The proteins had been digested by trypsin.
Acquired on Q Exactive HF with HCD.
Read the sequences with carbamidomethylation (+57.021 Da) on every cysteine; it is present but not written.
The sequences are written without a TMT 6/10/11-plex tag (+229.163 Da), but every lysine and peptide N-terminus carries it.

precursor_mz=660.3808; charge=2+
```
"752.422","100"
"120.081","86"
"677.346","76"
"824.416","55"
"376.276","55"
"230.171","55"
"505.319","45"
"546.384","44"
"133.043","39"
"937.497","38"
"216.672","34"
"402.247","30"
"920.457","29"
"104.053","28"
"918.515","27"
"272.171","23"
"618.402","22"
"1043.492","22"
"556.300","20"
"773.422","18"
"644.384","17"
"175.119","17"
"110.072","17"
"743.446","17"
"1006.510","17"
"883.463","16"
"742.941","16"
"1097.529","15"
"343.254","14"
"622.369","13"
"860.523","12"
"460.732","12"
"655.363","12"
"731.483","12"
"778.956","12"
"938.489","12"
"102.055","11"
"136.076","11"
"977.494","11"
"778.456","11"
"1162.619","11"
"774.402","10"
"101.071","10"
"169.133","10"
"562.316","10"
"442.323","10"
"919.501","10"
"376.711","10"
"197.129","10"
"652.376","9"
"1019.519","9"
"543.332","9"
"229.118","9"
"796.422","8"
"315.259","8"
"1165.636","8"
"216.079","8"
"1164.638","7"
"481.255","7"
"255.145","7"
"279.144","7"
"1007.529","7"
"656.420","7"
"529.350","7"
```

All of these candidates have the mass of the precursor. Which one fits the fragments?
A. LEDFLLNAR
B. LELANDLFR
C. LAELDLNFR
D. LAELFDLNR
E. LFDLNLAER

D, LAELFDLNR.

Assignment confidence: 98%
Annotated peaks:
  102.055 imm E
  120.081 imm F
  175.119 y1
  230.171 intact tag
  315.259 a1
  343.254 b1
  402.247 y3
  543.332 b3
  656.420 b4
  918.515 b6
  977.494 y8
Likely interfering peptide: QGFDFLCMPVFHPR, 3+, precursor 660.67. Ions: y2 272.171, y4 556.300, b3 562.316, y5 655.363, b4 677.346, y6 752.422, b5 824.416, y7 883.463, b6 937.497, y8 1043.492, b7 1097.529